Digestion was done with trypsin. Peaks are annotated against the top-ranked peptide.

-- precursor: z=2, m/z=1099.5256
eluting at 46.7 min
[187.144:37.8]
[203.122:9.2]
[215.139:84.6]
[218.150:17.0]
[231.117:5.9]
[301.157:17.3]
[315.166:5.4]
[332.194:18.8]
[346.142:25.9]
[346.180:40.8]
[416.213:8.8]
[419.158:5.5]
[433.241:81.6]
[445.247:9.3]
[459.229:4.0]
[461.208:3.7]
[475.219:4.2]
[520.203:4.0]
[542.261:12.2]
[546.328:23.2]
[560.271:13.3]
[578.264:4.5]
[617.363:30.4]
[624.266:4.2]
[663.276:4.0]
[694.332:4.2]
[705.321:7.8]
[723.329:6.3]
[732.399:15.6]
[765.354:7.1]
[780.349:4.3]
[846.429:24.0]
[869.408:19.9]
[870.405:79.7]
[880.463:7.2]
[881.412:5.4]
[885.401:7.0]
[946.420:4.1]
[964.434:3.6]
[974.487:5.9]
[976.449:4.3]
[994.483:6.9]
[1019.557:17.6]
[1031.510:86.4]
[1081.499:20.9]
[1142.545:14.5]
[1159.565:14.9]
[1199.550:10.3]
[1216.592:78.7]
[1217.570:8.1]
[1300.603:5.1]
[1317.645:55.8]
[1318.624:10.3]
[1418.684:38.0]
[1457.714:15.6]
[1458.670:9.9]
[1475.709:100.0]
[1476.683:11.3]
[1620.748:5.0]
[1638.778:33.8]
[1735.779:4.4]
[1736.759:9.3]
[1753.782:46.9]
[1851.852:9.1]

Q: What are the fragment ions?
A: a(2) = 187.144 | MV-CO internal = 203.122 | b(2) = 215.139 | y(2) = 218.150 | MV internal = 231.117 | y(3)-NH3 = 315.166 | y(3) = 332.194 | MVD internal = 346.142 | b(3) = 346.180 | y(4)-NH3 = 416.213 | y(4) = 433.241 | b(4) = 445.247 | LMVD internal = 459.229 | b(5)-H2O = 542.261 | y(5) = 546.328 | b(5) = 560.271 | y(6) = 617.363 | b(6)-H2O = 705.321 | b(6) = 723.329 | y(7) = 732.399 | b(7) = 780.349 | y(8) = 846.429 | b(8) = 881.412 | b(9)-H2O = 964.434 | y(9) = 974.487 | y(10) = 1031.510 | y(11)-NH3 = 1142.545 | y(11) = 1159.565 | y(12)-NH3 = 1199.550 | y(12) = 1216.592 | y(13)-NH3 = 1300.603 | y(13) = 1317.645 | y(14) = 1418.684 | y(15)-H2O = 1457.714 | y(15)-NH3 = 1458.670 | y(15) = 1475.709 | y(16)-H2O = 1620.748 | y(16) = 1638.778 | y(17)-H2O = 1735.779 | y(17)-NH3 = 1736.759 | y(17) = 1753.782

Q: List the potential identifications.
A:
- TLMVDYGTTGQGQNDAITNAK (0.99)

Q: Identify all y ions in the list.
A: y2, y3, y4, y5, y6, y7, y8, y9, y10, y11, y12, y13, y14, y15, y16 and y17.